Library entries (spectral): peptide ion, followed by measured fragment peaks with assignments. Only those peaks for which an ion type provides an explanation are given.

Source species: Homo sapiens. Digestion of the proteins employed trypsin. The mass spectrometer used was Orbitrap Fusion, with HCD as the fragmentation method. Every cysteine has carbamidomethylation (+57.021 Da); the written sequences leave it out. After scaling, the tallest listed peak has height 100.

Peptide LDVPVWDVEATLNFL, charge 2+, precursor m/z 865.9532
- [120.081,100] [immonium F]
- [159.092,11] [immonium W]
- [229.118,34] [b2]
- [279.170,33] [y2]
- [328.186,13] [b3]
- [329.183,8] [internal TLN]
- [383.207,11] [internal PVW]
- [393.215,12] [y3]
- [425.239,12] [b4]
- [498.235,48] [internal PVWD]
- [524.308,18] [b5]
- [597.306,22] [internal PVWDV]
- [710.389,14] [b6]
- [726.346,21] [internal PVWDVE]
- [825.413,16] [b7]
- [1053.524,9] [b9]
Conf.: confident

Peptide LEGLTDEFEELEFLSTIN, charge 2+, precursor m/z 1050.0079
- [102.055,8] [immonium E]
- [120.081,100] [immonium F]
- [133.061,13] [y1]
- [201.123,8] [internal LS]
- [215.139,20] [a2]
- [229.118,10] [y2-NH3]
- [243.134,21] [b2]
- [246.145,27] [y2]
- [249.123,12] [internal EF-CO]
- [277.118,8] [internal EF]
- [282.145,51] [b3-H2O]
- [300.155,15] [b3]
- [372.176,8] [internal EEL]
- [390.202,8] [internal LEF]
- [395.229,53] [b4-H2O]
- [434.224,9] [y4]
- [758.356,9] [b7]
- [905.428,10] [b8]
- [1034.474,15] [b9]
- [1163.509,45] [b10]
- [1276.595,19] [b11]
- [1405.632,42] [b12]
Conf.: confident

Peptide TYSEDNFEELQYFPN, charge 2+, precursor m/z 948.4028
- [120.081,9] [immonium F]
- [133.061,4] [y1]
- [136.076,11] [immonium Y]
- [213.087,10] [y2-NH3]
- [217.133,2] [internal FP-CO]
- [230.114,100] [y2]
- [237.123,4] [a2]
- [242.150,3] [internal LQ]
- [245.128,2] [internal FP]
- [259.093,2] [internal EE]
- [265.118,2] [b2]
- [371.192,2] [internal ELQ]
- [372.176,1] [internal EEL]
- [377.182,14] [y3]
- [439.198,2] [internal QYF]
- [693.236,2] [b6-NH3]
- [839.320,2] [b7-H2O]
- [840.309,3] [b7-NH3]
- [857.329,3] [b7]
- [968.364,2] [b8-H2O]
- [969.354,2] [b8-NH3]
- [986.370,1] [b8]
- [1097.405,2] [b9-H2O]
- [1098.397,2] [b9-NH3]
- [1115.417,5] [b9]
- [1210.490,2] [b10-H2O]
- [1228.502,2] [b10]
- [1356.559,2] [b11]
Conf.: confident

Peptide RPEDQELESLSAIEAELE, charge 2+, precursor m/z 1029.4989
- [261.145,15] [y2]
- [390.187,10] [y3]
- [443.214,8] [y4-H2O]
- [461.225,16] [y4]
- [590.268,40] [y5]
- [669.320,11] [b12-H2O^2]
- [703.353,15] [y6]
- [734.867,14] [b13^2]
- [774.390,9] [y7]
- [799.388,22] [b14^2]
- [825.899,5] [b15-H2O^2]
- [834.907,31] [b15^2]
- [861.418,16] [y8]
- [868.417,8] [b7]
- [890.424,22] [b16-H2O^2]
- [899.429,100] [b16^2]
- [946.967,13] [b17-H2O^2]
- [955.971,69] [b17^2]
- [997.460,14] [b8]
- [1020.495,16] [p-H2O^2]
- [1061.534,8] [y10]
- [1084.491,6] [b9]
- [1197.574,23] [b10]
- [1284.605,9] [b11]
- [1355.646,14] [b12]
- [1468.729,25] [b13]
- [1597.769,7] [b14]
Conf.: confident